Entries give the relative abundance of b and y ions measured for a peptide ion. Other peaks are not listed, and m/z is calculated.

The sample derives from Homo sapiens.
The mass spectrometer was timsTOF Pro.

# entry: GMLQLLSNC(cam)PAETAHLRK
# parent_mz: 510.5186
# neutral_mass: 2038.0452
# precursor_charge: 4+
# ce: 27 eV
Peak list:
430.212 / 0.560 <b4>
463.264 / 0.416 <y8(2+)>
511.791 / 1.000 <y9(2+)>
543.296 / 0.440 <b5>
553.357 / 0.663 <y4>
591.806 / 0.699 <y10(2+)>
624.394 / 0.283 <y5>
656.380 / 0.608 <b6>
725.442 / 0.313 <y6>
743.412 / 0.626 <b7>
854.484 / 0.229 <y7>
925.521 / 0.343 <y8>
1022.574 / 0.120 <y9>

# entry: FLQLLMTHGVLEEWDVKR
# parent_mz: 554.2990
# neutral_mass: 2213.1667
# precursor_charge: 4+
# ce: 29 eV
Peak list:
389.218 / 0.602 <b3>
402.282 / 0.503 <y3>
502.302 / 0.482 <b4>
517.309 / 0.399 <y4>
537.783 / 0.461 <y8(2+)>
615.828 / 1.000 <y10(2+)>
684.357 / 0.503 <y11(2+)>
703.389 / 0.427 <y5>
734.881 / 0.524 <y12(2+)>
800.401 / 0.294 <y13(2+)>
832.431 / 0.476 <y6>
856.943 / 0.503 <y14(2+)>
913.485 / 0.629 <y15(2+)>
961.474 / 0.503 <y7>
1074.558 / 0.308 <y8>
1230.648 / 0.602 <y10>
1468.754 / 0.070 <y12>

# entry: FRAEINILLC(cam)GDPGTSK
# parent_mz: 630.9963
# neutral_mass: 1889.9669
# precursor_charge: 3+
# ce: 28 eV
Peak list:
335.193 / 0.348 <y3>
366.195 / 1.000 <b6(2+)>
375.214 / 0.074 <b3>
392.214 / 0.348 <y4>
411.177 / 0.559 <y8(2+)>
422.737 / 0.495 <b7(2+)>
467.719 / 0.520 <y9(2+)>
489.267 / 0.637 <y5>
504.257 / 0.235 <b4>
535.821 / 0.358 <b9(2+)>
604.294 / 0.260 <y6>
617.341 / 0.250 <b5>
661.315 / 0.412 <y7>
731.383 / 0.402 <b6>
821.346 / 0.461 <y8>
844.468 / 0.377 <b7>
934.430 / 0.652 <y9>
957.552 / 0.196 <b8>
1047.514 / 0.206 <y10>
1070.636 / 0.181 <b9>

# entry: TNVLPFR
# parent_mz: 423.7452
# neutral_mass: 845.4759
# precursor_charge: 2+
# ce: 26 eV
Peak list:
315.166 / 0.735 <b3>
322.187 / 0.354 <y2>
419.240 / 0.538 <y3>
532.324 / 1.000 <y4>
631.393 / 0.979 <y5>
745.436 / 0.605 <y6>

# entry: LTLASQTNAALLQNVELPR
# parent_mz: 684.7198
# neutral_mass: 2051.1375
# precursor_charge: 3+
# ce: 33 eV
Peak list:
272.172 / 0.482 <y2>
328.223 / 0.572 <b3>
364.208 / 0.470 <y6(2+)>
385.256 / 0.367 <y3>
399.260 / 0.265 <b4>
514.298 / 0.843 <y4>
612.359 / 0.952 <y11(2+)>
613.367 / 0.440 <y5>
614.351 / 1.000 <b6>
715.398 / 0.241 <b7>
727.410 / 0.488 <y6>
829.441 / 0.560 <b8>
855.468 / 0.349 <y7>
900.479 / 0.458 <b9>
968.552 / 0.349 <y8>
971.516 / 0.181 <b10>
1081.636 / 0.289 <y9>
1084.600 / 0.229 <b11>
1197.684 / 0.367 <b12>

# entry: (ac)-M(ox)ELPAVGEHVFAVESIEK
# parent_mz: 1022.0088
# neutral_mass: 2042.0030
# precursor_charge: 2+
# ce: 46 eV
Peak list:
319.096 / 0.883 <b2>
432.180 / 0.414 <b3>
476.271 / 0.379 <y4>
529.233 / 1.000 <b4>
605.314 / 0.421 <y5>
699.338 / 0.083 <b6>
704.383 / 0.572 <y6>
756.360 / 0.552 <b7>
775.420 / 0.545 <y7>
922.488 / 0.310 <y8>
1443.748 / 0.221 <y13>